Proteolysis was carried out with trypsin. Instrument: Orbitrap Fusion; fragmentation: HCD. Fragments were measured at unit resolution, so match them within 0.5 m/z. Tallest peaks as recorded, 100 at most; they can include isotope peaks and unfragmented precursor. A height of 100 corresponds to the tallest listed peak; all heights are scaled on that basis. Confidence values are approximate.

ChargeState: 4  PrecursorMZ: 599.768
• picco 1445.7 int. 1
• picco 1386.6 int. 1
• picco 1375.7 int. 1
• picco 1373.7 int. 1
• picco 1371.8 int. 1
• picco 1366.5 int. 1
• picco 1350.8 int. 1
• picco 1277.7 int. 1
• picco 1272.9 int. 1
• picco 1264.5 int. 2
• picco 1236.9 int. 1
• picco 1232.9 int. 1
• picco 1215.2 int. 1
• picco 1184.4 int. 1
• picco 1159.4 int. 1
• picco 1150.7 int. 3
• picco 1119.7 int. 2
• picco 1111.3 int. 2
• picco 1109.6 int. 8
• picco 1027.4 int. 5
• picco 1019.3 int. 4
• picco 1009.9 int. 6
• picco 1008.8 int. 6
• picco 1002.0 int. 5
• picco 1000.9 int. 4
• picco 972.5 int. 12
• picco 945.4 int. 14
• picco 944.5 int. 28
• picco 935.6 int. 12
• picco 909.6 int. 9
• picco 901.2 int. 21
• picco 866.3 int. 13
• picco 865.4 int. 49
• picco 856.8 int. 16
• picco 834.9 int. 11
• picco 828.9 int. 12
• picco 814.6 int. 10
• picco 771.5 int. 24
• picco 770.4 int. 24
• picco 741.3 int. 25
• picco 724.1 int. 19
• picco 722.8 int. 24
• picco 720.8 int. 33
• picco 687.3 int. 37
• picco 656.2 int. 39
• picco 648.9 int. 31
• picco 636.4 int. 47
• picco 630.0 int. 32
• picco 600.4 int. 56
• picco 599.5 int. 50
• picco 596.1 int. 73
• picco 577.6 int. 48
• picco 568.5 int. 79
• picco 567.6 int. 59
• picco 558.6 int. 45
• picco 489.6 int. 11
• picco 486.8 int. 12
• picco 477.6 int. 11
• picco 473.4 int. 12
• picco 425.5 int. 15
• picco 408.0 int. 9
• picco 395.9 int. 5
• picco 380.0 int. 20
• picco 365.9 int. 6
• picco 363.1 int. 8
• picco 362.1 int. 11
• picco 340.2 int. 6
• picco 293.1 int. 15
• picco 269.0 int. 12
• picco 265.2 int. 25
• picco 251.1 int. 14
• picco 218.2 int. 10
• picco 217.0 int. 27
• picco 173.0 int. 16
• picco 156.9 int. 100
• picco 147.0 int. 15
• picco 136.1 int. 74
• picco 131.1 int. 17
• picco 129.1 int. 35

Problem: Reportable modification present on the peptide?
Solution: Negative.

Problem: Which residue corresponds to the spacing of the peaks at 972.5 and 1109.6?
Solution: The gap comes to 137.1. The residue that fits is histidine (H), residue mass 137.1.

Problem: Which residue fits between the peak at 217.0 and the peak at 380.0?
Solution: The distance between the peaks is 163.0, which fits the residue mass of tyrosine (Y), 163.1.

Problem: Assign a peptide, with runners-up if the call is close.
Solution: TDYESAGNNATYHGTKGEHTSR
P(correct): 99%

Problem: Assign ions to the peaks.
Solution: Y immonium = 136.1 | b(5) = 596.1 | y(16)++ = 865.4 | y(16)+++ = 577.6 | y(15)+++ = 558.6 | y(12)++ = 687.3 | y(18)+++ = 630.0 | y(18)++ = 944.5 | b(2) = 217.0 | b(14)++ = 741.3 | y(13)++ = 722.8 | y(17)++ = 901.2 | b(3) = 380.0 | b(7) = 724.1 | y(9) = 972.5 | y(9)++ = 486.8 | b(3)-H2O = 362.1 | y(7) = 814.6 | y(7)++ = 408.0 | y(10) = 1109.6 | y(12) = 1373.7

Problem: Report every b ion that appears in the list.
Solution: b2, b3, b5, b7 and b14.

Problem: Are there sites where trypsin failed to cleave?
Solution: 1 skipped, after K16.

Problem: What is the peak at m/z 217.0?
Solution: For m/z 217.0, the assignment is b(2): the first 2 residues (TD), charge 1+.

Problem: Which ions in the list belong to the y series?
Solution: y7, y9, y10, y12, y13, y15, y16, y17 and y18.